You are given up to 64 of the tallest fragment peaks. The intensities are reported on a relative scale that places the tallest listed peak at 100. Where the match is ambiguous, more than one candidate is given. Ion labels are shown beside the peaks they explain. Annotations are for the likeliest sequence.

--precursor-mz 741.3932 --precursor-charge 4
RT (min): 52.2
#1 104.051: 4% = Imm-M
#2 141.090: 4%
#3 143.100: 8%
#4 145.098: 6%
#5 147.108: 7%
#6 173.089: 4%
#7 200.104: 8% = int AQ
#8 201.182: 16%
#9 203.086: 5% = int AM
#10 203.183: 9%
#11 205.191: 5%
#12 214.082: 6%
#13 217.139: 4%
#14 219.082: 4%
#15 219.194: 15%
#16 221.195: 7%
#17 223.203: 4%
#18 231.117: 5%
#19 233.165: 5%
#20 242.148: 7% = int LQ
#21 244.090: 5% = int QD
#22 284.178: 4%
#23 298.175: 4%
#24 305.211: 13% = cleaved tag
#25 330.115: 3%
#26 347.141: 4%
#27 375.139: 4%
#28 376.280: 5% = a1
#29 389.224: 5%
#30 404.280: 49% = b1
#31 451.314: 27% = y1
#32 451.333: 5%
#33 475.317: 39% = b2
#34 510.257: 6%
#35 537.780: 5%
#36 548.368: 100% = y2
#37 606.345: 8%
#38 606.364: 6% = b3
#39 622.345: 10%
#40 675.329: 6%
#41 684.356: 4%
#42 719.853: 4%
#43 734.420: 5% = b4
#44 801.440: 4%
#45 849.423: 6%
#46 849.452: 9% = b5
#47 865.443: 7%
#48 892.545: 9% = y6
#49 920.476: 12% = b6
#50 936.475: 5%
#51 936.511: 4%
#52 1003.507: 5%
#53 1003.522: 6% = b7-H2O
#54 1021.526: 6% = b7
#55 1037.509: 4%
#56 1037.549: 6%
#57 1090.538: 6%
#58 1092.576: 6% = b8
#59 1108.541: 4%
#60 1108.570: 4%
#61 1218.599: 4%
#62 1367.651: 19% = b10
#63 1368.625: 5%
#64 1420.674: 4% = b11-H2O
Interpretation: [iTRAQ8plex]-VAMQDATAQM[Oxidation]AMLQFISSGLPK[iTRAQ8plex] (good, 95%)
Error: -5.1 ppm
Share of listed intensity explained: 58%
Cleavages seen: 12 of 21
Source protein: Aconitate hydratase, mitochondrial (Aco2, Q99KI0)
Location: 96-117
Order not fixed by the main ion series: Q9-M10, A11-I16, S17-L20

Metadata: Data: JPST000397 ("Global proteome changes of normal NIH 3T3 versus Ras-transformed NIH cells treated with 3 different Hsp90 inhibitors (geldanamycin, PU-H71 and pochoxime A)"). The analysed material came from Mus musculus. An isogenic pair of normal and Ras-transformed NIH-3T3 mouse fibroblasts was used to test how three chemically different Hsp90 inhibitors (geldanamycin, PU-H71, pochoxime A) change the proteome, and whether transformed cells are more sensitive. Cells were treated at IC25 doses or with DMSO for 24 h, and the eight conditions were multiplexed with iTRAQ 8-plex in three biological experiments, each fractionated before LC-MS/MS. Sample conditions: material: cultured fibroblast cells; time: 24 h treatment; medium: DMEM with 10% fetal bovine serum; mixed in run: normal NIH-3T3 and Ras-transformed NIH-3T3 cells treated with vehicle (DMSO), geldanamycin, PU-H71 or pochoxime A. The protease used was trypsin. The mass spectrometer was TripleTOF 5600.